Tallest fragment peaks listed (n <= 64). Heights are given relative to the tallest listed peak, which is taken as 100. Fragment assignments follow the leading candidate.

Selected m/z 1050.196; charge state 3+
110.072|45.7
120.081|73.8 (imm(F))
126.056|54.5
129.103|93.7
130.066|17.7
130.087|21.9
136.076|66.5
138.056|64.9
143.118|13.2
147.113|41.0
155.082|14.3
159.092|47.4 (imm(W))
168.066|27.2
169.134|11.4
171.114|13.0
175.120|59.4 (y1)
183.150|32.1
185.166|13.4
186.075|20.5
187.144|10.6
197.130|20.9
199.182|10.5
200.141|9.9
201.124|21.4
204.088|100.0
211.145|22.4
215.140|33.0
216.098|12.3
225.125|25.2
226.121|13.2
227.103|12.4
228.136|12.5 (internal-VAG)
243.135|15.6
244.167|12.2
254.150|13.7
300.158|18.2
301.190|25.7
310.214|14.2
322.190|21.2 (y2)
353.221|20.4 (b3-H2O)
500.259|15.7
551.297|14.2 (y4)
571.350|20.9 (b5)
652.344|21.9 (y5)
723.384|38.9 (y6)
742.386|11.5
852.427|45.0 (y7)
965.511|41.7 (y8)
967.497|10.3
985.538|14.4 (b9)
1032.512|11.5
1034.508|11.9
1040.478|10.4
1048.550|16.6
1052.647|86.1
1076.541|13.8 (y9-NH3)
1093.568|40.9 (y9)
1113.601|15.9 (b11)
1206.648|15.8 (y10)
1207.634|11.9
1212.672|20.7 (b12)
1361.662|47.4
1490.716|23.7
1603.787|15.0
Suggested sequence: KLESLPSMVAGVWSNDNNLQLEATTQFR
Probability: 90%
Explained intensity: 31%
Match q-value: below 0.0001
Precursor neutral mass: 3147.566 Da

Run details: Proteolysis was carried out with trypsin. Fragmented by HCD.